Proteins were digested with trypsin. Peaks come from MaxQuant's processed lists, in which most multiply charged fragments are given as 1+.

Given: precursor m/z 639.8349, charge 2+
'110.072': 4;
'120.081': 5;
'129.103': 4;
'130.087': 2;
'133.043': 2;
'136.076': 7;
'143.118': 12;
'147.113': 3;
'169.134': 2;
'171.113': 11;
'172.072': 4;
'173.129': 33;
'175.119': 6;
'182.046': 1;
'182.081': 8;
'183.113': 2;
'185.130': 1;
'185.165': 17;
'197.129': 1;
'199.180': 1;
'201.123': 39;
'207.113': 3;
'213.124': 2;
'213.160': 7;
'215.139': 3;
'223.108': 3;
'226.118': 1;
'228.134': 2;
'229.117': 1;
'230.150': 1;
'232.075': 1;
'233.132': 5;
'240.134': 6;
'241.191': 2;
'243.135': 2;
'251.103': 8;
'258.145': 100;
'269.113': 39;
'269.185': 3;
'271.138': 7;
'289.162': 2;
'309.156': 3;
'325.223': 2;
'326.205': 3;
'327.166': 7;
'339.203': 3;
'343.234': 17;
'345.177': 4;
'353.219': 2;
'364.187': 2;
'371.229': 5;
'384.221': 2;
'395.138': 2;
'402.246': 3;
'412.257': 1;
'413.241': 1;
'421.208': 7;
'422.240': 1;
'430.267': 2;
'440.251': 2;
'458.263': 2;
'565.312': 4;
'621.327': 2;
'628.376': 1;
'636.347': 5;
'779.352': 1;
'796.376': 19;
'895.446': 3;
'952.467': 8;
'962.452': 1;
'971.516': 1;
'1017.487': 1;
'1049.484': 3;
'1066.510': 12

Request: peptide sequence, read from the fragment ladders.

With m/z 639.8349 and charge 2+, the precursor has a neutral mass of 1277.655 Da.

For the y series, read from the C-terminus and start from water plus a proton (19.018):
y1 175.119: +156.101 = R
y2 289.162: +114.043 = N
y3 402.246: +113.084 = L/I
y4 565.312: +163.066 = Y
y5 636.347: +71.035 = A
y6 796.376: +160.029 = C(+57.02)
y7 895.446: +99.070 = V
y8 952.467: +57.021 = G
y9 1066.510: +114.043 = N
Remaining mass between the last y ion and MH+: 212.15 = a gap that may be L/I + V (this step gives no order)

For the b series, read from the N-terminus and start from a proton (1.007):
b2 213.160: +212.153 = a gap that may be L/I + V (this step gives no order)
b4 384.221: +171.061 = a gap that may be G + N (this step gives no order)

Together the steps give [212.153 Da]NGVC(+57.02)AYLNR, with each open stretch written as its mass. L stands for leucine or isoleucine, which have the same mass.

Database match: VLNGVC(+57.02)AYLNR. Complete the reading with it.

The gap of 212.153 is VL, calculated 212.152.
The peptide's calculated mass is 1277.655 Da.

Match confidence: very strong, 99%
Peaks accounted for: y1 = 175.119, y2 = 289.162, y3 = 402.246, y4 = 565.312, y5 = 636.347, y6 = 796.376, y7 = 895.446, y8 = 952.467, y9 = 1066.510, b2 = 213.160, b4 = 384.221, y6-NH3 = 779.352, y9-NH3 = 1049.484, a2 = 185.165, imm C(cam) = 133.043, imm Y = 136.076